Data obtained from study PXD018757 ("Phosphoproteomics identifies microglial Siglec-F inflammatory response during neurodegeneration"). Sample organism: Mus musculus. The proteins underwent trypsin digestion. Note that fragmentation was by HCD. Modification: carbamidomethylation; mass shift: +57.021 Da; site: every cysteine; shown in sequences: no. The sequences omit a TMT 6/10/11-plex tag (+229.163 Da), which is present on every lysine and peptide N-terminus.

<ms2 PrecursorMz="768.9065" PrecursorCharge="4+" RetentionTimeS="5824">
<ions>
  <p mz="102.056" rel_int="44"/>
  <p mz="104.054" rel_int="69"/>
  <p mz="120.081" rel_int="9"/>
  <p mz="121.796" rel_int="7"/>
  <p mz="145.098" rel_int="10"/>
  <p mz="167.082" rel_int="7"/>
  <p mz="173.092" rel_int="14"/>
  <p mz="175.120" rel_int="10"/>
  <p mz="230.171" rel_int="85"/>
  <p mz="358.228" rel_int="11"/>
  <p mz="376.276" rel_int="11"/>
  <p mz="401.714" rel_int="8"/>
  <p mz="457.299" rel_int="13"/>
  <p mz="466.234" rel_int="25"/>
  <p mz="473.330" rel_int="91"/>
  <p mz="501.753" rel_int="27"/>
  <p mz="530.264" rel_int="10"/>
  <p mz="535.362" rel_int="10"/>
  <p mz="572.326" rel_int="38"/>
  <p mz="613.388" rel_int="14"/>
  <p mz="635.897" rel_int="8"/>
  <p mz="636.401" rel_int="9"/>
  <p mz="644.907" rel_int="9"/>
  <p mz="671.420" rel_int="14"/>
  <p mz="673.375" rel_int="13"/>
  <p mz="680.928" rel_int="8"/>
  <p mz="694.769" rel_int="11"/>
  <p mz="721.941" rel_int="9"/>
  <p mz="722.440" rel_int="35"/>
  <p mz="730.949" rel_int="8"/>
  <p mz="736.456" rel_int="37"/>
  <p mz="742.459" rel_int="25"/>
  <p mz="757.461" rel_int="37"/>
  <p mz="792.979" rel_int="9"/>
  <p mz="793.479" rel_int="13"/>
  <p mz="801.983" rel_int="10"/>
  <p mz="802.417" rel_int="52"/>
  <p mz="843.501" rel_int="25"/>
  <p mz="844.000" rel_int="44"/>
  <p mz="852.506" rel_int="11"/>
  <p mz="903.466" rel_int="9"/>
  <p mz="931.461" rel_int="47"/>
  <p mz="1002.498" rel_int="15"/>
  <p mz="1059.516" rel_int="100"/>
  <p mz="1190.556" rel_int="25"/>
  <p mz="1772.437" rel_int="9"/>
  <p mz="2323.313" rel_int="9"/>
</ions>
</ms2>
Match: QVDTEEAGMVTAATASNVKAS[Phospho]PK, 0.99
PTMs: phosphorylation on S21; Chemical formula: C119[13C]12H222N30[15N]3O46PS; Theoretical neutral mass: 3071.5819 Da; Matched intensity: 75%; Bond coverage: 11 of 22; Neutral mass: 3071.597 Da
Fragment assignments: 1059.516 (b(8)); 473.330 (y(2)); 230.171 (tag ion); 104.054 (imm(M)); 802.417 (b(5)); 931.461 (b(6)); 102.056 (imm(E)); 844.000 (y(13)-H3PO4²⁺ iso1); 572.326 (b(3)); 757.461 (y(11)-H3PO4²⁺); 1190.556 (b(9)); 843.501 (y(13)-H3PO4²⁺); 1002.498 (b(7)); 671.420 (y(9)-H3PO4²⁺); 173.092 (internal TA); 613.388 (y(4)-H3PO4); 673.375 (b(4)); 457.299 (b(2)); 793.479 (y(12)-H3PO4²⁺ iso1); 376.276 (y(1)); 358.228 (b(1)); 535.362 (y(6)-H3PO4²⁺); 145.098 (internal TA-CO); 721.941 (y(10)-H3PO4²⁺); 636.401 (y(8)-H3PO4²⁺ iso1); 792.979 (y(12)-H3PO4²⁺); 903.466 (a(6)); 635.897 (y(8)-H3PO4²⁺)